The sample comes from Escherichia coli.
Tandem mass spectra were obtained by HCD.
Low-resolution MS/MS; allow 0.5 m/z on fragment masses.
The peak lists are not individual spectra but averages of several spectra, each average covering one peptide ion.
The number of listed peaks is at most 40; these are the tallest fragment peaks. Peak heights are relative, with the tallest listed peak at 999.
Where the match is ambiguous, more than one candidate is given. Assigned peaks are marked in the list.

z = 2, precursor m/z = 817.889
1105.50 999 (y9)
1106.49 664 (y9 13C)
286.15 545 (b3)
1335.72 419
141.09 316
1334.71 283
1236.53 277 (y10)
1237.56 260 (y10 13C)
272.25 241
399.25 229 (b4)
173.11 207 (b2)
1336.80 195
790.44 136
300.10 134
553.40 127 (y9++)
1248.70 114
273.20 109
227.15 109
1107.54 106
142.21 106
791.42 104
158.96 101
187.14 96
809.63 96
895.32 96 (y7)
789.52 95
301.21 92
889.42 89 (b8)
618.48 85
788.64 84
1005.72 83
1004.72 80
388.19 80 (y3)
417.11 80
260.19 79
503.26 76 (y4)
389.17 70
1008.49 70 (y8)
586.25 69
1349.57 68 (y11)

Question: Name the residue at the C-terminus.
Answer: Arginine (R)

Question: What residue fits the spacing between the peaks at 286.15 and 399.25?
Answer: They sit 113.10 apart, and that matches leucine or isoleucine (L/I) (residue mass 113.08).

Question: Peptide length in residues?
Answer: Peptide length = 14 residues.

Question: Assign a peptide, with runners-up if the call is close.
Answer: TALIMPIC[Methylthio]NEDVNR (confident, 99%)

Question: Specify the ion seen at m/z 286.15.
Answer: For m/z 286.15, the assignment is b3: the first 3 residues (TAL), charge 1+.

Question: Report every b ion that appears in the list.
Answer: b2, b3, b4 and b8.